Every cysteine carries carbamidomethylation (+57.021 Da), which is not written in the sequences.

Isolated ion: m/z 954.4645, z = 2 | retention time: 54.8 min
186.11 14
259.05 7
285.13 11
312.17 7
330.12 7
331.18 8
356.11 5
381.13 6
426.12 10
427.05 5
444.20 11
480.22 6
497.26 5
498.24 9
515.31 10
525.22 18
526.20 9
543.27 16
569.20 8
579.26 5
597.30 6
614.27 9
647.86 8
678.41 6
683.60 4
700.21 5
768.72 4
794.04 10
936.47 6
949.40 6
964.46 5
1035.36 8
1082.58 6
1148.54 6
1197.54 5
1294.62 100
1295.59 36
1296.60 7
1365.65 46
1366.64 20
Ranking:
1. EEANVAPDSSTETFVALK: firm
Precursor mass error: -0.8 ppm; Explained intensity: 73%; Bond coverage: 10 of 17; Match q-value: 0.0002; Residues the ladder does not order: S10-E12, T13-V15, A16-K18
Explained peaks:
186.11 14 unassigned
259.05 7 b(2)
285.13 11 unassigned
312.17 7 b(3)-H2O
330.12 7 b(3)
331.18 8 y(3)
356.11 5 unassigned
381.13 6 unassigned
426.12 10 b(4)-H2O
427.05 5 unassigned
444.20 11 b(4)
480.22 6 unassigned
497.26 5 unassigned
498.24 9 y(9)^2
515.31 10 a(5)
525.22 18 b(5)-H2O
526.20 9 unassigned
543.27 16 b(5)
569.20 8 unassigned
579.26 5 unassigned
597.30 6 b(6)-NH3
614.27 9 b(6)
647.86 8 y(12)^2
678.41 6 y(6)
683.60 4 y(13)^2
700.21 5 unassigned
768.72 4 unassigned
794.04 10 unassigned
936.47 6 unassigned
949.40 6 unassigned
964.46 5 unassigned
1035.36 8 unassigned
1082.58 6 y(10)
1148.54 6 unassigned
1197.54 5 y(11)
1294.62 100 y(12)
1295.59 36 y(12)+i
1296.60 7 unassigned
1365.65 46 y(13)
1366.64 20 y(13)+i

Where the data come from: The proteins were cleaved with trypsin. The peptide ions were fragmented by HCD; the mass spectrometer was Orbitrap Fusion. Fragment tolerance: 0.5 m/z.